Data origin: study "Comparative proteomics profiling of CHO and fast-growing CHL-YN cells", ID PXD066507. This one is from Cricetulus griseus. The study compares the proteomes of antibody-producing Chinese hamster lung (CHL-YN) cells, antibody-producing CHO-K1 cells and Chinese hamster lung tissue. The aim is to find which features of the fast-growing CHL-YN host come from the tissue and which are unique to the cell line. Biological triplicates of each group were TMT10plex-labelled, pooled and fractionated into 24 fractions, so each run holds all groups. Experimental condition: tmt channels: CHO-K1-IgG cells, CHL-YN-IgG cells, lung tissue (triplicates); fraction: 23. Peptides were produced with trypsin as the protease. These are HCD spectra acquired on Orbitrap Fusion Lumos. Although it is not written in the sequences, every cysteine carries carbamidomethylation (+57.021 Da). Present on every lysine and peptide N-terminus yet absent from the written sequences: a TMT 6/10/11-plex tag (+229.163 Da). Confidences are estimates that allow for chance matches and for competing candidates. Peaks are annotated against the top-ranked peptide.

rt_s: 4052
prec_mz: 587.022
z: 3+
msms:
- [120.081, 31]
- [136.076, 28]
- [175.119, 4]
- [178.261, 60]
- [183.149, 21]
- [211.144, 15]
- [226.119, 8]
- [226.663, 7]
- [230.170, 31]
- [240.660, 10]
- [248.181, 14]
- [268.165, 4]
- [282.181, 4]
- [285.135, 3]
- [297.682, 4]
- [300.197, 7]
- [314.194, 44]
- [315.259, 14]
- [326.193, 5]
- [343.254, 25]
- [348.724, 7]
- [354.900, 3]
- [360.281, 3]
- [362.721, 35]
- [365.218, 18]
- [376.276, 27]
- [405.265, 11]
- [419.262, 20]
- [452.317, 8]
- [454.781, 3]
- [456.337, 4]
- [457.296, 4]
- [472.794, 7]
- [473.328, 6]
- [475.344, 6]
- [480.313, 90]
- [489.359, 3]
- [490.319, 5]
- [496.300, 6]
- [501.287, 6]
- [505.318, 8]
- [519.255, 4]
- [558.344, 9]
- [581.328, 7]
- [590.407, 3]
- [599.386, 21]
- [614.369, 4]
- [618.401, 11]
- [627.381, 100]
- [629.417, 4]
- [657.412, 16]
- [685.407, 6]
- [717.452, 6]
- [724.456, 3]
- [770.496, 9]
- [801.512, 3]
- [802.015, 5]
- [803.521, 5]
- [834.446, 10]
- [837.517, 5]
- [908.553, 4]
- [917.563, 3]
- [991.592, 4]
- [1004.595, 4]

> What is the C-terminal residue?
Lysine, i.e. K.

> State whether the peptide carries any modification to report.
No, there is none to report.

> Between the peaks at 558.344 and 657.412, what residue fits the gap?
The spacing of 99.068 matches valine (V), whose residue mass is 99.068.

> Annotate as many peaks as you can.
120.081  imm F
230.170  intact tag
315.259  a1
343.254  b1
376.276  y1
505.318  y2
558.344  b3
618.401  y3
629.417  a4
657.412  b4
770.496  b5
917.563  b6
1004.595  b7

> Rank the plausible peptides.
ITNVLFSHLEK
Posterior probability: 98%
Runners-up: none

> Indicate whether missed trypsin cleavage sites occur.
Missed sites: 0.

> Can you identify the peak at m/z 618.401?
m/z 618.401 is identified as y3, representing the last 3 residues (LEK), charge 1+.

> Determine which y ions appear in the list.
y1, y2 and y3.

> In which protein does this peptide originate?
RNA polymerase II-associated protein 3 (Rpap3, A0A061IKA8), residues 634 to 644.